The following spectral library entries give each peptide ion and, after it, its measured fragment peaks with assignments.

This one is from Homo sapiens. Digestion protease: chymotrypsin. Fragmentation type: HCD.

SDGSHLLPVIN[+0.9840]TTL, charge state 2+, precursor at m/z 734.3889
129.103 6
132.102 4 y1
157.098 2
166.087 2
169.134 3 PV-28 internal
175.108 3 TT-28 internal
178.311 2
178.318 2
185.093 9 TT-18 internal
187.145 3
189.087 2 N[+0.9840]T-28 internal
190.054 2
197.129 5 PV internal
199.072 5 N[+0.9840]T-18 internal
199.181 3 LL-28 internal
201.124 2 IN[+0.9840]-28 internal
203.103 9 TT internal
215.140 7 y2-18
217.083 5 N[+0.9840]T internal
227.176 2 LL internal
229.119 7 IN[+0.9840] internal
229.155 2
233.150 37 y2
240.135 2
272.125 2
272.161 3
282.109 4
298.177 6
300.120 13 N[+0.9840]TT-18 internal
310.214 4 LPV internal
312.156 12 IN[+0.9840]T-18 internal
316.188 3 y3-18
318.131 2 N[+0.9840]TT internal
330.167 4 IN[+0.9840]T internal
334.198 4 y3
369.178 2
387.189 2
395.194 2
404.205 10 b8^2+
413.205 10
425.241 16 PVIN[+0.9840] internal
431.215 6 y4-18
439.742 5
453.739 9 b9^2+
456.185 2 a5
466.170 2 b5-18
484.180 7 b5
486.782 2
496.284 2
508.281 7
510.282 7 b10^2+
522.777 6
526.289 5 PVIN[+0.9840]T internal
544.299 3 y5-18
552.772 2
561.777 2
562.311 2 y5
567.795 6 b11^2+
569.270 6 a6
579.254 3 b6-18
591.316 2
597.265 34 b6
603.295 2
609.317 7 b12-18^2+
618.319 8 b12^2+
636.835 2
645.840 2
650.832 7
659.838 26 b13-18^2+
674.328 2
682.354 10 a7
692.338 8 b7-18
704.409 2
707.374 2
710.349 100 b7
716.380 10
722.410 4
728.058 2
740.421 2 y7-18
758.431 9 y7
764.397 2
793.386 2
807.402 5 b8
835.495 2
864.468 2
878.475 4 a9
888.460 2 b9-18
906.470 77 b9
932.521 2
946.040 3
970.402 2
987.028 2
991.560 3 a10
1019.555 32 b10
1122.545 2
1134.582 23 b11
1191.615 2
1217.619 11 b12-18
1235.630 9 b12
1318.667 2 b13-18
Conf.: confident, 99%

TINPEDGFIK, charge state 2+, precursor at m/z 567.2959
110.072 1
120.081 3 imm F
129.103 4 y1-18
132.102 1
136.076 2
141.703 2
143.118 2
147.113 3 y1
148.515 1
159.092 7
166.087 2
173.129 11
178.315 4
182.082 2
185.165 1
187.108 4
187.145 71 a2
188.071 13
200.140 3
201.124 4
205.098 14
215.140 22 b2
228.135 4
233.165 1
260.197 2 y2
274.120 1
292.130 13
313.709 3
322.715 4
323.217 5
329.183 6 b3
335.231 2
342.131 2 PED internal
357.226 3
362.710 2
363.211 2
371.223 33
371.724 49
398.247 2
398.748 3
403.210 10 y7^2+
420.758 2
421.259 3
430.264 2
443.205 7
450.778 2
451.718 2 y8-17^2+
455.769 2
456.263 2
460.231 3 y8^2+
464.288 6 y4
464.775 9
466.762 2
473.279 28
473.781 100
518.226 2
523.305 1
534.297 2
537.296 1
543.819 1
545.594 2
545.809 2
546.221 4 PEDGF internal
549.302 4
551.815 9
557.815 11
579.315 5 y5
586.333 2
610.387 1
631.310 2
632.269 2
643.238 2
659.305 3 PEDGFI internal
660.264 4
663.330 2
690.347 2 y6-18
708.359 4 y6
724.412 8
725.415 9
773.349 2
775.412 3
776.415 7
790.448 2
791.451 6
795.485 1
805.411 44 y7
823.481 6
824.483 13
883.520 2
893.505 3
901.445 2 y8-18
902.429 5 y8-17
905.493 3
910.513 5
911.516 16
914.488 2
915.489 7
919.454 46 y8
930.422 2
1043.507 3
Conf.: confident, 99%